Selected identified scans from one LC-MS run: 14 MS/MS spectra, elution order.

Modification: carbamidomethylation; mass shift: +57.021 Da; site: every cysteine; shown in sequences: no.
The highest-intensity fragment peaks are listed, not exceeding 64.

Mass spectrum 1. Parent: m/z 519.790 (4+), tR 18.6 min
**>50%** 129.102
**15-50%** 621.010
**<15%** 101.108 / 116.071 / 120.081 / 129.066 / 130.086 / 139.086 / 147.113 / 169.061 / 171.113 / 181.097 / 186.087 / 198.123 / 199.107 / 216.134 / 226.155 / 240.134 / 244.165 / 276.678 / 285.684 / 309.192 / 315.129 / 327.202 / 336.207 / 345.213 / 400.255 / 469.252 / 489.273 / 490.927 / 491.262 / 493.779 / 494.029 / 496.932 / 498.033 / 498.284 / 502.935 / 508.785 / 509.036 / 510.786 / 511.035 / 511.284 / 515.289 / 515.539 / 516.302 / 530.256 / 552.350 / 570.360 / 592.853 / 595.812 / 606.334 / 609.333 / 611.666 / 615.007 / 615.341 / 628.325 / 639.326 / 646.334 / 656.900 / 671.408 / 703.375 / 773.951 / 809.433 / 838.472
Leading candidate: SKGQESFKKQEKTPKTPK
Confidence in the match: 99%
PTMs: none
Elemental formula: C91H154N26O29
Intensity explained: 82%
Bond coverage: 12 of 17
Protein: Nucleophosmin (NPM1, P06748)
Position in protein: 222-239
Assigned peaks: 101.108 K immonium, 120.081 F immonium, 129.102 y1-H2O, 130.086 y1-NH3, 147.113 y1, 186.087 int GQ, 198.123 b2-H2O, 199.107 b2-NH3, 216.134 b2, 226.155 y2-H2O, 244.165 y2, 276.678 y5-H2O(2+), 285.684 y5(2+), 315.129 int GQE, 327.202 y3-H2O, 336.207 y6(2+), 345.213 y3, 400.255 y7(2+), 469.252 b12(3+), 498.033 y17(4+), 498.284 y17(4+)+i, 502.935 b13(3+), 515.289 prec-H2O(4+), 515.539 prec-NH3(4+), 516.302 y13(3+), 530.256 b5, 552.350 y5-H2O, 570.360 y5, 592.853 y10(2+), 611.666 b16(3+), 621.010 y16(3+), 639.326 b11(2+), 656.900 y11(2+), 671.408 y6, 703.375 b12(2+), 773.951 y13(2+), 838.472 y14(2+)

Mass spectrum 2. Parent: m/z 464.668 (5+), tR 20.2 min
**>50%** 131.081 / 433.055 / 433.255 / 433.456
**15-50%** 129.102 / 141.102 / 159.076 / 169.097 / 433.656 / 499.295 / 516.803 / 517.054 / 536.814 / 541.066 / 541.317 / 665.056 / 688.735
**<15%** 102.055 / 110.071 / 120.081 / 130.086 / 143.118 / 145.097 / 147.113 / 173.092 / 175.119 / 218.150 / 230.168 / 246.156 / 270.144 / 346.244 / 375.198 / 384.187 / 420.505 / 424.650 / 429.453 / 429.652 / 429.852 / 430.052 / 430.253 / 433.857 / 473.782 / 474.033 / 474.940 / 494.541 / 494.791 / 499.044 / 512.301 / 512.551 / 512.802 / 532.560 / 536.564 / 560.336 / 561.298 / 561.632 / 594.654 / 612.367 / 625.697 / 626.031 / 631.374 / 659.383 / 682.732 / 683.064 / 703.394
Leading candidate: SAPATGGVKKPHRYRPGTVALR
Confidence in the match: 90%
PTMs: none
Elemental formula: C102H171N35O27
Intensity explained: 59%
Bond coverage: 9 of 21
Assigned peaks: 110.071 H immonium, 131.081 a2, 159.076 b2, 175.119 y1, 270.144 int PAT, 384.187 int PATGG, 433.055 y20(5+), 433.255 y20(5+)+i, 433.456 y20(5+)+2i, 433.656 y20(5+)+3i, 474.940 y12(3+), 516.803 y9(2+), 560.336 y14(3+), 612.367 y16(3+), 631.374 y17(3+), 665.056 y18(3+), 688.735 y19(3+), 703.394 y12-NH3(2+)

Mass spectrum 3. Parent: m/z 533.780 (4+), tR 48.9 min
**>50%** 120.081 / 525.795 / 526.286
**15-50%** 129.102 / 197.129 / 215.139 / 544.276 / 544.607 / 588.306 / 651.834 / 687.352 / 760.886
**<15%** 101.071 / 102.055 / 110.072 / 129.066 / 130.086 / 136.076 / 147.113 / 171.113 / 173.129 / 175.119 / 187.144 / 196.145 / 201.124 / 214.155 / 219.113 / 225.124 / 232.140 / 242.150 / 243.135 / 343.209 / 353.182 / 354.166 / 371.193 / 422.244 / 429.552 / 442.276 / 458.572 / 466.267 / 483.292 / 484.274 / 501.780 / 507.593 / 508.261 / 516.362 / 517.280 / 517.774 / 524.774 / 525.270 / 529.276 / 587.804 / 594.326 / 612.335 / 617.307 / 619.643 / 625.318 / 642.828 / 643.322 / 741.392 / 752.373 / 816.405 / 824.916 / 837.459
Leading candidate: QIEIQFAQGDRKTPNQMK
Confidence in the match: 99%
PTMs: none
Elemental formula: C91H150N28O29S
Intensity explained: 53%
Bond coverage: 10 of 17
Protein: Serine/arginine-rich splicing factor 10 (SRSF10, O75494)
Position in protein: 80-97
Assigned peaks: 101.071 a1, 102.055 E immonium, 120.081 F immonium, 129.102 y1-H2O, 130.086 y1-NH3, 147.113 y1, 214.155 a2, 215.139 int IE-CO, 219.113 int FA, 225.124 b2-NH3, 242.150 b2, 243.135 int IE, 353.182 b3-H2O, 354.166 b3-NH3, 371.193 b3, 458.572 y12(3+), 466.267 b4-H2O, 484.274 b4, 501.780 y8(2+), 507.593 y13(3+), 529.276 prec-H2O(4+), 587.804 y10(2+), 588.306 y10(2+)+i, 594.326 b5-H2O, 612.335 b5, 617.307 y5, 642.828 y11-H2O(2+), 643.322 y11-NH3(2+), 651.834 y11(2+), 687.352 y12(2+), 741.392 b6-H2O, 752.373 y13-NH3(2+), 760.886 y13(2+), 816.405 y14-NH3(2+), 824.916 y14(2+)

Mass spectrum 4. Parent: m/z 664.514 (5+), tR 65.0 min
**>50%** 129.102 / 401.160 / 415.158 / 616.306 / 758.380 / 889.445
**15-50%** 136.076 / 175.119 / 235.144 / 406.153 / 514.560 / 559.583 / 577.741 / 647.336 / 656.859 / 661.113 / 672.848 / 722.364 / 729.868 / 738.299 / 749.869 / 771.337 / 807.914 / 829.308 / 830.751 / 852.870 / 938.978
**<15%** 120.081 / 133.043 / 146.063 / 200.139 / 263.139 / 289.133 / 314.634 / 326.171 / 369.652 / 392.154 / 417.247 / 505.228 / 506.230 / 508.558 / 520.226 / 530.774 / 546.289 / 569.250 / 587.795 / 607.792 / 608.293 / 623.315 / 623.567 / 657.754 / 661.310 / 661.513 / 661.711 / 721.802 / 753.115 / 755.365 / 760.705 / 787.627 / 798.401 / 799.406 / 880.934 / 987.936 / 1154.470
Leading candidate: (ac)-MHRDSCPLDCKVYVGNLGNNGNKTELER
Confidence in the match: 99%
PTMs: acetylation on the N-terminus
Elemental formula: C136H220N44O47S3
Intensity explained: 76%
Bond coverage: 18 of 27
Protein: Serine/arginine-rich splicing factor 3 (SRSF3, P84103)
Position in protein: 1-28
Assigned peaks: 133.043 C(cam) immonium, 136.076 Y immonium, 146.063 a1, 175.119 y1, 235.144 int VY-CO, 263.139 int VY, 289.133 int CK, 326.171 int PLD, 406.153 b6-H2O(2+), 415.158 b6(2+), 417.247 y3, 514.560 b12(3+), 520.226 b8(2+), 530.774 y9(2+), 546.289 y4, 577.741 b9(2+), 587.795 y10(2+), 607.792 y11-NH3(2+), 608.293 y11-NH3(2+)+i, 616.306 y11(2+), 647.336 y5, 657.754 b10(2+), 661.113 prec-NH3(5+), 661.310 prec-NH3(5+)+i, 661.513 prec-NH3(5+)+2i, 661.711 prec-NH3(5+)+3i, 672.848 y12(2+), 721.802 b11(2+), 722.364 y19(3+), 729.868 y13(2+), 749.869 y14-NH3(2+), 758.380 y14(2+), 760.705 y20(3+), 771.337 b12(2+), 798.401 y21(3+), 799.406 y15-NH3(2+), 807.914 y15(2+), 829.308 b6, 830.751 y22(3+), 852.870 b13(2+), 880.934 y16-NH3(2+), 889.445 y16(2+), 938.978 y17(2+), 987.936 b16(2+), 1154.470 b9

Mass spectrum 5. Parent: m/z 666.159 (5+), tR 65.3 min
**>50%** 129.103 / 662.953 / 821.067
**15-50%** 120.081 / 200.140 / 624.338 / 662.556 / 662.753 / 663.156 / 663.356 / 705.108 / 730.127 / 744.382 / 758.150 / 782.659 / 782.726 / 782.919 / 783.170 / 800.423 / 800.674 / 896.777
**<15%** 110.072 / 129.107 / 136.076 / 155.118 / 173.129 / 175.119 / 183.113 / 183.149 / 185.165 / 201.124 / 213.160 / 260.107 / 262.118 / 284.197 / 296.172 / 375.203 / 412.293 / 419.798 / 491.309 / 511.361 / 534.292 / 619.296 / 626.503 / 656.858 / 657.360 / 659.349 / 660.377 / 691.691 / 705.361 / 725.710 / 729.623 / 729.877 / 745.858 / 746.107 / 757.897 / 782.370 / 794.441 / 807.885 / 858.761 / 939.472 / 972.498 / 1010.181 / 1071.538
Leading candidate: KAVIVKNIDDGTSDRPYSHALVAGIDRYPR
Confidence in the match: 90%
PTMs: none
Elemental formula: C146H236N44O45
Intensity explained: 51%
Bond coverage: 12 of 29
Protein: Large ribosomal subunit protein eL27 (RPL27, P61353)
Position in protein: 22-51
Assigned peaks: 110.072 H immonium, 136.076 Y immonium, 175.119 y1, 183.113 b2-NH3, 200.140 b2, 284.197 int AVI, 296.172 y4(2+), 412.293 b4, 491.309 b9(2+), 511.361 b5, 624.338 y16(3+), 662.556 prec-H2O(5+), 662.753 prec-NH3(5+), 662.953 prec-NH3(5+)+i, 663.156 prec-NH3(5+)+2i, 663.356 prec-NH3(5+)+3i, 691.691 y18(3+), 744.382 y20(3+), 782.726 y21(3+), 800.423 y14-H2O(2+), 821.067 y22(3+), 858.761 y23(3+), 896.777 y24(3+), 939.472 y25(3+), 972.498 y26(3+)

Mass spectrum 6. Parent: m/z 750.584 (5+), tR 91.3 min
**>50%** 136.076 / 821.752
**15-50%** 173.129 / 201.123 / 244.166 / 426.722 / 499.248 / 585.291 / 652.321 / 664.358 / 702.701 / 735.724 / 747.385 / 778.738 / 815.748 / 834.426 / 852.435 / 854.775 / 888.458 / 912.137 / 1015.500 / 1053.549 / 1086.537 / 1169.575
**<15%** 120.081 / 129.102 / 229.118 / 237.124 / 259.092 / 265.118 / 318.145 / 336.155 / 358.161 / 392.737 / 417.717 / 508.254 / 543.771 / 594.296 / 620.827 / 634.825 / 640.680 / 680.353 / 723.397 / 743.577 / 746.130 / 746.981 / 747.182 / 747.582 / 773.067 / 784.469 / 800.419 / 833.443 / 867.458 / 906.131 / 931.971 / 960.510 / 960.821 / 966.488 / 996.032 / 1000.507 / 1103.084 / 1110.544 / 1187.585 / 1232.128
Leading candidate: SRGFGFVTYATVEEVDAAM(ox)NARPHKVDGRVVEPK
Confidence in the match: 90%
PTMs: oxidation on M19
Elemental formula: C164H258N48O51S
Intensity explained: 88%
Bond coverage: 13 of 33
Assigned peaks: 120.081 F immonium, 129.102 y1-H2O, 136.076 Y immonium, 173.129 int VT-CO, 201.123 int VT, 229.118 int VE, 237.124 int TY-CO, 244.166 y2, 259.092 int EE, 265.118 int TY, 318.145 int TYA-H2O, 336.155 int TYA, 358.161 int VEE, 392.737 y7(2+), 417.717 b8-H2O(2+), 426.722 b8(2+), 499.248 b9-H2O(2+), 508.254 b9(2+), 543.771 b10(2+), 585.291 b11-H2O(2+), 594.296 b11(2+), 634.825 b12-H2O(2+), 640.680 y17(3+), 652.321 b6, 664.358 y18(3+), 702.701 y19(3+), 735.724 y20(3+), 746.981 prec-H2O(5+), 747.182 prec-NH3(5+), 747.385 prec-NH3(5+)+i, 747.582 prec-NH3(5+)+2i, 778.738 y21(3+), 784.469 y7, 821.752 y22(3+), 834.426 b8-H2O, 852.435 b8, 854.775 y23(3+), 888.458 y24(3+), 912.137 y25(3+), 960.510 y17(2+), 966.488 y26(3+), 996.032 y18(2+), 1015.500 b9, 1053.549 y19(2+), 1086.537 b10, 1103.084 y20(2+), 1169.575 b11-H2O, 1187.585 b11, 1232.128 y22(2+)

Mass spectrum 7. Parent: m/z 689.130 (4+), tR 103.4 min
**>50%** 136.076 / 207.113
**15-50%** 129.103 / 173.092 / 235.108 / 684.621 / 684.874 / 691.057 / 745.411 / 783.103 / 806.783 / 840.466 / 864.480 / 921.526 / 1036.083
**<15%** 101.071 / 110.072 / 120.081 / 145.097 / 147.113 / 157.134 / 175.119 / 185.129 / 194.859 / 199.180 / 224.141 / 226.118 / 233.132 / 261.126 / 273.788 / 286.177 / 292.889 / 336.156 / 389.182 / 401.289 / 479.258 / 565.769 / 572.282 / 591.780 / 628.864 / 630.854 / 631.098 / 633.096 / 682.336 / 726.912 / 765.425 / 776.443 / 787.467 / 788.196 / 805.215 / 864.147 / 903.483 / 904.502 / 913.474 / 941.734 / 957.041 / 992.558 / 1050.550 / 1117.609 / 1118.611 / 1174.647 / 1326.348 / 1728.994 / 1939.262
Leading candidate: YATALYSAASKQNKLEQVEKELLR
Confidence in the match: 99%
PTMs: none
Elemental formula: C122H201N33O39
Intensity explained: 74%
Bond coverage: 13 of 23
Protein: ATP synthase peripheral stalk subunit OSCP, mitochondrial (ATP5PO, P48047)
Position in protein: 41-64
Assigned peaks: 101.071 Q immonium, 136.076 Y immonium, 145.097 int AT-CO, 157.134 int AL-CO, 173.092 int AT, 175.119 y1, 185.129 int AL, 207.113 a2, 235.108 b2, 286.177 int TAL, 336.156 b3, 389.182 b4-H2O, 401.289 y3, 628.864 y10(2+), 684.621 prec-H2O(4+), 684.874 prec-NH3(4+), 691.057 y18(3+), 745.411 y19(3+), 783.103 y20(3+), 787.467 y6, 806.783 y21(3+), 840.466 y22(3+), 864.147 y23(3+), 864.480 y23(3+)+i, 921.526 y15(2+), 957.041 y16(2+), 992.558 y17(2+), 1036.083 y18(2+), 1117.609 y19(2+)

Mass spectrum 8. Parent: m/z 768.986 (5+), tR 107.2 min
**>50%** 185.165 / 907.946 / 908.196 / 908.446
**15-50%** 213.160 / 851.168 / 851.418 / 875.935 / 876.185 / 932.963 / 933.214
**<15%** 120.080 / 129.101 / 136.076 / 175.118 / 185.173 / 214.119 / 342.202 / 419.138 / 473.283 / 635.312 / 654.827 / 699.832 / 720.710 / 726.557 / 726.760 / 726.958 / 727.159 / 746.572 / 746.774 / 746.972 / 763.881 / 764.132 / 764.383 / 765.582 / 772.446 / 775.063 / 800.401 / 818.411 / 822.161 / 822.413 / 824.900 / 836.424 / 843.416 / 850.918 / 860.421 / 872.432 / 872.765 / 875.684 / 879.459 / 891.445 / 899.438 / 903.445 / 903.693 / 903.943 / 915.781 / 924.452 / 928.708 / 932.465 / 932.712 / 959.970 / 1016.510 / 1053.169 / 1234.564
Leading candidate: LVEVDSGRQIEYEYKLAQALHEMREQHDAQVR
Confidence in the match: 90%
PTMs: none
Elemental formula: C165H262N50O54S
Intensity explained: 25%
Bond coverage: 14 of 31
Protein: Lamin-B1 (LMNB1, P20700)
Position in protein: 227-258
Assigned peaks: 136.076 Y immonium, 175.118 y1, 185.165 a2, 213.160 b2, 342.202 b3, 473.283 y4, 635.312 y10(2+), 699.832 y11(2+), 720.710 y18(3+), 726.557 y30(5+), 726.760 y30(5+)+i, 726.958 y30(5+)+2i, 727.159 y30(5+)+3i, 765.582 prec-NH3(5+), 775.063 y19(3+), 824.900 y13(2+), 851.418 y14-H2O(2+), 860.421 y14(2+), 872.432 y21(3+), 872.765 y21(3+)+i, 924.452 y15(2+), 959.970 y16(2+), 1016.510 y17(2+)

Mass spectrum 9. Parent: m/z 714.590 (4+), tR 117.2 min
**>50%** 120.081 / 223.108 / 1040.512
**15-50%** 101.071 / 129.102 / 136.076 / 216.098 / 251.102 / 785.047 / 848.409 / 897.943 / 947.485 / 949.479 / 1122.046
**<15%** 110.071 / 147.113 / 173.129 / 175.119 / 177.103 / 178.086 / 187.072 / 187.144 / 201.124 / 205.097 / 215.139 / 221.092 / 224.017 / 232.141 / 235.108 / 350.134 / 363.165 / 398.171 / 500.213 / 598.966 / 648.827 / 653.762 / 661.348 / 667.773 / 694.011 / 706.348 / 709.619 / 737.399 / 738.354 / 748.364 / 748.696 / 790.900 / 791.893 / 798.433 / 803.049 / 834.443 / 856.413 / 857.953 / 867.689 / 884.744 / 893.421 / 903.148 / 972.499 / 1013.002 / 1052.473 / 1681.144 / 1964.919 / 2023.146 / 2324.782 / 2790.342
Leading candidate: SYFSQYGEVVDCVIMKDKTTNQSR
Confidence in the match: 99%
PTMs: only the fixed ones
Elemental formula: C122H191N33O42S2
Intensity explained: 71%
Bond coverage: 13 of 23
Protein: DAZ-associated protein 1 (DAZAP1, Q96EP5)
Position in protein: 28-51
Assigned peaks: 101.071 Q immonium, 120.081 F immonium, 136.076 Y immonium, 175.119 y1, 187.072 int GE, 216.098 int SQ, 221.092 int YG, 223.108 a2, 235.108 int FS, 251.102 b2, 350.134 int YGE, 363.165 int FSQ, 398.171 b3, 598.966 y15(3+), 661.348 y11(2+), 694.011 y18(3+), 706.348 y6, 748.364 y19(3+), 748.696 y19(3+)+i, 790.900 y13(2+), 834.443 y7, 848.409 y14(2+), 897.943 y15(2+), 947.485 y16(2+), 949.479 y8, 1040.512 y18(2+), 1122.046 y19(2+)

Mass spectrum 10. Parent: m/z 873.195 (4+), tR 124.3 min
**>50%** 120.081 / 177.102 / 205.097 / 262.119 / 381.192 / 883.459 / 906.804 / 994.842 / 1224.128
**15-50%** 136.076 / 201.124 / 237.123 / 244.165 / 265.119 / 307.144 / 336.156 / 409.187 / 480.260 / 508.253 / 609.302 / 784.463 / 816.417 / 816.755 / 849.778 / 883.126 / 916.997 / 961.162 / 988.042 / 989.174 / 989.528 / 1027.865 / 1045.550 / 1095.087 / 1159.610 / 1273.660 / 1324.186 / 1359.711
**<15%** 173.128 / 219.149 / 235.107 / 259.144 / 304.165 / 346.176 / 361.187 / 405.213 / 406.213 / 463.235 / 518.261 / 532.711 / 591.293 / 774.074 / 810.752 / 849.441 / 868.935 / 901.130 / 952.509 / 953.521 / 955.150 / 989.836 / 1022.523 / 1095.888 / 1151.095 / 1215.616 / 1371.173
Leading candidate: GFGFVTYATVEEVDAAMNARPHKVDGRVVEPK
Confidence in the match: 99%
PTMs: none
Elemental formula: C155H241N43O47S
Intensity explained: 86%
Bond coverage: 17 of 31
Assigned peaks: 120.081 F immonium, 136.076 Y immonium, 173.128 int VT-CO, 177.102 a2, 201.124 int VT, 205.097 b2, 235.107 int YA, 237.123 int TY-CO, 244.165 y2, 262.119 b3, 265.119 int TY, 304.165 int GFV, 336.156 int TYA, 381.192 a4, 405.213 int GFVT, 409.187 b4, 480.260 a5, 508.253 b5, 591.293 b6-H2O, 609.302 b6, 784.463 y7, 816.417 y22(3+), 816.755 y22(3+)+i, 849.441 y23(3+), 849.778 y23(3+)+i, 868.935 prec-NH3(4+), 883.126 y24(3+), 883.459 y24(3+)+i, 906.804 y25(3+), 916.997 y16(2+), 952.509 y17(2+), 961.162 y26(3+), 988.042 y18(2+), 994.842 y27(3+), 1027.865 y28(3+), 1045.550 y19(2+), 1095.087 y20(2+), 1095.888 y30(3+), 1151.095 y21-NH3(2+), 1159.610 y21(2+), 1215.616 y22-NH3(2+), 1224.128 y22(2+), 1273.660 y23(2+), 1324.186 y24(2+), 1359.711 y25(2+)

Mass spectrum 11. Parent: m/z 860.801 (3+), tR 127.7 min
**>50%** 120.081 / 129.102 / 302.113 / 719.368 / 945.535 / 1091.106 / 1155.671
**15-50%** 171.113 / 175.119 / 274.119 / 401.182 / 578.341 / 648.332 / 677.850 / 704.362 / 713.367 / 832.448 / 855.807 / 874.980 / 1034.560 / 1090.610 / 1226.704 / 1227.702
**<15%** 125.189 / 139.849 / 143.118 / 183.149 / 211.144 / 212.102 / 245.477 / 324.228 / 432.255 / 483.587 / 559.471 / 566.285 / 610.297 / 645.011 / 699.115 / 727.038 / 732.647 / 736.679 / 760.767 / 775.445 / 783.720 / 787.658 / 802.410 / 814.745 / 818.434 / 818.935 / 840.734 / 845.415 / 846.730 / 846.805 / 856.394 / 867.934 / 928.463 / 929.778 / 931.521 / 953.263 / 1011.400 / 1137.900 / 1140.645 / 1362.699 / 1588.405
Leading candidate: DWVLNEFKHGKAPILIATDVASR
Confidence in the match: 90%
PTMs: none
Elemental formula: C118H186N32O33
Intensity explained: 56%
Bond coverage: 10 of 22
Protein: Probable ATP-dependent RNA helicase DDX5 (DDX5, P17844)
Position in protein: 381-403
Assigned peaks: 120.081 F immonium, 143.118 int VA-CO, 171.113 int VA, 175.119 y1, 183.149 int PI-CO, 211.144 int PI, 274.119 a2, 302.113 b2, 324.228 int PIL, 401.182 b3, 432.255 y4, 578.341 y11(2+), 610.297 b5-H2O, 648.332 y6, 677.850 b11(2+), 704.362 b12-H2O(2+), 713.367 b12(2+), 719.368 y7, 818.434 b14(2+), 818.935 b14(2+)+i, 832.448 y8, 874.980 b15(2+), 931.521 b16(2+), 945.535 y9, 1090.610 y20(2+), 1155.671 y11, 1226.704 y12, 1227.702 y12+i

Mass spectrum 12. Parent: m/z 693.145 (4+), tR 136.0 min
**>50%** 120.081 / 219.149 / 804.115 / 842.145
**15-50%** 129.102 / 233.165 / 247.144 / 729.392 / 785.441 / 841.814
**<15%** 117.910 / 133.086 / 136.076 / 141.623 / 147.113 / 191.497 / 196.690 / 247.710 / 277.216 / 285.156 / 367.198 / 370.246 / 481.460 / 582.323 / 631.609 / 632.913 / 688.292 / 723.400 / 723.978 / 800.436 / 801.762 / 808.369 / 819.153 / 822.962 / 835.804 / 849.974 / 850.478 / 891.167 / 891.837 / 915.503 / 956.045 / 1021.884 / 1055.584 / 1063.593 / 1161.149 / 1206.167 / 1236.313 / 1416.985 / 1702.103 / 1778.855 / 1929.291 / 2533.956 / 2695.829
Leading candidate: VFIGNLNTLVVKKSDVEAIFSKYGK
Confidence in the match: 90%
PTMs: none
Elemental formula: C129H209N31O36
Intensity explained: 71%
Bond coverage: 10 of 24
Assigned peaks: 120.081 F immonium, 129.102 y1-H2O, 136.076 Y immonium, 147.113 y1, 219.149 a2, 247.144 b2, 285.156 int IGN, 367.198 y3, 582.323 y5, 631.609 y23(4+), 729.392 y6, 800.436 y14(2+), 804.115 y22(3+), 841.814 y23(3+), 842.145 y23(3+)+i, 849.974 y15(2+), 850.478 y15(2+)+i, 956.045 y17(2+), 1063.593 y19(2+)

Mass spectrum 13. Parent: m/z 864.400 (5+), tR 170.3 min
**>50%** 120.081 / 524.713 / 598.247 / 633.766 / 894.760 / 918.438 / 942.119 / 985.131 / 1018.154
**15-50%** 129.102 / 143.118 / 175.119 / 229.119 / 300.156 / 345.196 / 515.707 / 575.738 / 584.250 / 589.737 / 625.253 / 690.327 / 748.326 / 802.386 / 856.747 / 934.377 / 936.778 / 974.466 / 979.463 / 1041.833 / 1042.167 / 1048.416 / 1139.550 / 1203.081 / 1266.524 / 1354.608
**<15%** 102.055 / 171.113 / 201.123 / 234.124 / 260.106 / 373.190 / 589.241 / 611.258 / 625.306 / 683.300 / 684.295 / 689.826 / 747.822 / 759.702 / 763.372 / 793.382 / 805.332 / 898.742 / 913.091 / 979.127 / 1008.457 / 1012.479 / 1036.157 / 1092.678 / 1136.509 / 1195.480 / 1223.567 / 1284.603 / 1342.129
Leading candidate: QMREMEENFAVEAANYQDTIGRLQDEIQNMKEEMAR
Confidence in the match: 99%
PTMs: none
Elemental formula: C178H285N53O64S4
Intensity explained: 80%
Bond coverage: 20 of 35
Protein: Vimentin (VIM, P08670)
Position in protein: 343-378
Assigned peaks: 102.055 E immonium, 120.081 F immonium, 143.118 int AV-CO, 171.113 int AV, 175.119 y1, 201.123 int VE-CO, 229.119 int VE, 260.106 b2, 300.156 int AVE, 373.190 y6-H2O(2+), 515.707 b8-H2O(2+), 524.713 b8(2+), 589.241 b9-H2O(2+), 589.737 b9-NH3(2+), 598.247 b9(2+), 625.253 b10-NH3(2+), 625.306 y10(2+), 633.766 b10(2+), 683.300 b11(2+), 689.826 y11(2+), 690.327 y11(2+)+i, 747.822 b12(2+), 748.326 b12(2+)+i, 759.702 y19(3+), 763.372 y6, 802.386 y20(3+), 805.332 b6, 856.747 y21(3+), 894.760 y22(3+), 918.438 y23(3+), 934.377 b7, 942.119 y24(3+), 974.466 y16(2+), 985.131 y25(3+), 1008.457 y8, 1018.154 y26(3+), 1041.833 y27(3+), 1042.167 y27(3+)+i, 1048.416 b8, 1136.509 y9, 1195.480 b9, 1203.081 y20(2+), 1266.524 b10, 1284.603 y21(2+)

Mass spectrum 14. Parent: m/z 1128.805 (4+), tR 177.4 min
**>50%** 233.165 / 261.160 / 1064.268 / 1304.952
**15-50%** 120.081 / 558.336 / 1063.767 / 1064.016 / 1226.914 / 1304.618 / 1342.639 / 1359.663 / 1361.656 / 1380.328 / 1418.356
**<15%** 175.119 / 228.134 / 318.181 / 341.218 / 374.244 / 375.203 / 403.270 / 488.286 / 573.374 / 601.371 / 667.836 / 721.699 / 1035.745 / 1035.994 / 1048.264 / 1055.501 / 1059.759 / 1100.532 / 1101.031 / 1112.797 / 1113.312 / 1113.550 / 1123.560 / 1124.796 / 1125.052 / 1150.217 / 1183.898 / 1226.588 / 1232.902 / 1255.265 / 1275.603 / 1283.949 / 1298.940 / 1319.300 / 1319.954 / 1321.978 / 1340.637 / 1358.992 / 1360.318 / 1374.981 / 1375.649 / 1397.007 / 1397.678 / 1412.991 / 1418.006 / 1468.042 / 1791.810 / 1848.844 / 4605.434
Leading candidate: LFIGGLSFETTEESLRNYYEQWGKLTDCVVM(ox)RDPASKR
Confidence in the match: 90%
PTMs: oxidation on M31
Elemental formula: C199H307N53O63S2
Intensity explained: 67%
Bond coverage: 12 of 37
Protein: Heterogeneous nuclear ribonucleoproteins A2/B1 (HNRNPA2B1, P22626)
Position in protein: 23-60
Assigned peaks: 120.081 F immonium, 175.119 y1, 228.134 int IGG, 233.165 a2, 261.160 b2, 318.181 int FIG, 341.218 int IGGL, 374.244 b3, 375.203 int FIGG, 488.286 b5, 558.336 y5, 573.374 a6, 601.371 b6, 667.836 y11(2+), 721.699 y18(3+), 1063.767 y36(4+), 1064.016 y36(4+)+i, 1064.268 y36(4+)+2i, 1100.532 y37(4+), 1112.797 prec-CH4SO(4+), 1226.588 y30(3+), 1226.914 y30(3+)+i, 1275.603 y31(3+), 1304.618 y32(3+), 1304.952 y32(3+)+i, 1374.981 b35(3+), 1380.328 y35(3+), 1418.006 y36(3+)

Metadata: The sample is from Homo sapiens. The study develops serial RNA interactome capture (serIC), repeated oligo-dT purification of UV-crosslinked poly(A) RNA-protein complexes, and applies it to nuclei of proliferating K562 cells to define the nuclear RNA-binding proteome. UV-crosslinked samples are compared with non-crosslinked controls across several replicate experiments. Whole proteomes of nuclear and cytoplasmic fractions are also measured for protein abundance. Conditions of this sample: strain: K562; material: nuclear fraction; extract: total protein; method: nanoLC-MS/MS Q Exactive Plus, data-dependent; fraction: unfractionated. The proteins were cleaved with trypsin. MS2 fragmentation method: HCD.